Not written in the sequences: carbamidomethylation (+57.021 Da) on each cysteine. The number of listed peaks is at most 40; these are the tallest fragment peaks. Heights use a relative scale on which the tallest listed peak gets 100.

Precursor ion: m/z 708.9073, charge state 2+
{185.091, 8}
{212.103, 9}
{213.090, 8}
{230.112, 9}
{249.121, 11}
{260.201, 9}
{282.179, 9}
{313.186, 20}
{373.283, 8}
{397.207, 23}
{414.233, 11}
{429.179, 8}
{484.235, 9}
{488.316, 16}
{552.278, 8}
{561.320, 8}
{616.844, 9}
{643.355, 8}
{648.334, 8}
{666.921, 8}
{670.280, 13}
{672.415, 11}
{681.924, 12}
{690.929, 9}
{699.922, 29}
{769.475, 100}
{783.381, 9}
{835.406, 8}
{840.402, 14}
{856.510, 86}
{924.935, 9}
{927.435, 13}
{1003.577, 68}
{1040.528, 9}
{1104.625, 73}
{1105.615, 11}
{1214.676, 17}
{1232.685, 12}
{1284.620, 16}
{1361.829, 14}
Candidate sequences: {"LAQTFSPAIDILK": 0.99}
Modified residues: none | Molecular formula: C66H109N15O19 | Calculated monoisotopic mass: 1415.8024 Da | Error: -1.7 ppm | Share of listed intensity explained: 66% | Bond coverage: 6 of 12 | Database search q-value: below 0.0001 | Observed mass: 1415.800 Da
Annotation: 185.09 int. SP, 212.10 int. QT-18, 230.11 int. QT, 249.12 int. TF, 282.18 int. PAI, 313.19 b3, 373.28 y3, 397.21 b4-17, 414.23 b4, 616.84 y11^2, 643.36 y12-18^2, 648.33 b6, 769.48 y7, 856.51 y8, 1003.58 y9, 1104.63 y10, 1214.68 y11-18, 1232.69 y11

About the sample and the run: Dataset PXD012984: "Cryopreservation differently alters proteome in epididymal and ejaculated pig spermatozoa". The sample is from Sus scrofa domesticus. The sample: material: spermatozoa. Enzyme: trypsin. Data were collected on TripleTOF 5600.